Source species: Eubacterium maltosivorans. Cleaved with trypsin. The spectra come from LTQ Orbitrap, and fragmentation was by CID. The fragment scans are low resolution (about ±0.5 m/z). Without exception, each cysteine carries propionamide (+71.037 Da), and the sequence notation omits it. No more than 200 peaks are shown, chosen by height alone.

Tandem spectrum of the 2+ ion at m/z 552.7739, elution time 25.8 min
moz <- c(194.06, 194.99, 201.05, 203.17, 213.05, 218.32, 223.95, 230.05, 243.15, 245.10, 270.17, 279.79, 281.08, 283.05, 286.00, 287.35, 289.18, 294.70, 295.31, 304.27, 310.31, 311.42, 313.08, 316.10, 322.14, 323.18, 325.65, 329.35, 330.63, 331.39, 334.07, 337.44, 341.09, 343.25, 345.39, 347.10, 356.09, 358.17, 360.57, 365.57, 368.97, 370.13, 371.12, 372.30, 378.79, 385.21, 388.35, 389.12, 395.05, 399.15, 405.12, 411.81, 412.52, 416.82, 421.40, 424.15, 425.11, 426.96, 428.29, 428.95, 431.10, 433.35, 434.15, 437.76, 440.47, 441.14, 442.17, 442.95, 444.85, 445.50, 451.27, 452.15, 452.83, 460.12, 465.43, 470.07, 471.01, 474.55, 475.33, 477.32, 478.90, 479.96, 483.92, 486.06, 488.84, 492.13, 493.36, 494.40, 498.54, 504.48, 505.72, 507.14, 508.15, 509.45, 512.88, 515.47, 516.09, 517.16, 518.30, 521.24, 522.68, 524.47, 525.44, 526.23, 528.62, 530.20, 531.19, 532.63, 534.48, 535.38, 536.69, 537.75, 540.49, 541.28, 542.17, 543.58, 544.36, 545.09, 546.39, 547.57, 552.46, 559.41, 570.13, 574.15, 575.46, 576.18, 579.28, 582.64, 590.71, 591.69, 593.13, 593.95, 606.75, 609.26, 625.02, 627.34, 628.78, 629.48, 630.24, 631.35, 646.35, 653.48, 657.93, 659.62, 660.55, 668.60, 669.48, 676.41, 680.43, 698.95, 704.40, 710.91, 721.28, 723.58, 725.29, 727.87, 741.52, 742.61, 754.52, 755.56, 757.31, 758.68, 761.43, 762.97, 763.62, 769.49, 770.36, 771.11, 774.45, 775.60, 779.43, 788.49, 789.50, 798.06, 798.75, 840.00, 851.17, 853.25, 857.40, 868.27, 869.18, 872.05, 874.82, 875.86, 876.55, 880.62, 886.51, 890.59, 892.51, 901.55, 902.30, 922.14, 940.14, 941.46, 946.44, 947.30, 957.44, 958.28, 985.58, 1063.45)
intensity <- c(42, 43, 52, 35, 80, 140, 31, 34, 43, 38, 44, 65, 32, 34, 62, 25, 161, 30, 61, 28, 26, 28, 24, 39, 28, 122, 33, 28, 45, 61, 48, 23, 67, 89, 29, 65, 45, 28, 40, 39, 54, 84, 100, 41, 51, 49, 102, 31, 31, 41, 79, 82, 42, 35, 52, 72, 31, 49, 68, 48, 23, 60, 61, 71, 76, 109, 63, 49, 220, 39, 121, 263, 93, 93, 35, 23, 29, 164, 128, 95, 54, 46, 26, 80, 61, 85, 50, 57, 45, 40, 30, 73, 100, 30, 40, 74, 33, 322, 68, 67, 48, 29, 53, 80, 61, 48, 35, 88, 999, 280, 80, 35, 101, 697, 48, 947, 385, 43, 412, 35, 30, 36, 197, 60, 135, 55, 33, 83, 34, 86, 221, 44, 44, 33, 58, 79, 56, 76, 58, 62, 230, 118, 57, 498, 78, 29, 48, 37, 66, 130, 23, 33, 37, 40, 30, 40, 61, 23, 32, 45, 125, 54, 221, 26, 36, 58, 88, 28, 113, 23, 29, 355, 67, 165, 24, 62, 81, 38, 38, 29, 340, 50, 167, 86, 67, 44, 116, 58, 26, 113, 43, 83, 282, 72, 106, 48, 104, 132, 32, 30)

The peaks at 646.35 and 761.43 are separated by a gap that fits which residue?
Between the peaks lies a gap of 115.08, matching aspartate (D), for which the residue mass is 115.03.

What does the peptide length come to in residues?
Length: 10 residues.

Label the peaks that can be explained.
{"213.05": "b2-H2O", "218.32": "y2", "289.18": "y3", "388.35": "y4", "441.14": "b4-H2O", "517.16": "y5", "518.30": "y5 M+1", "543.58": "precursor-H2O++", "646.35": "y6", "761.43": "y7"}

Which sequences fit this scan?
{"ETLDEEVAAK": "99%"}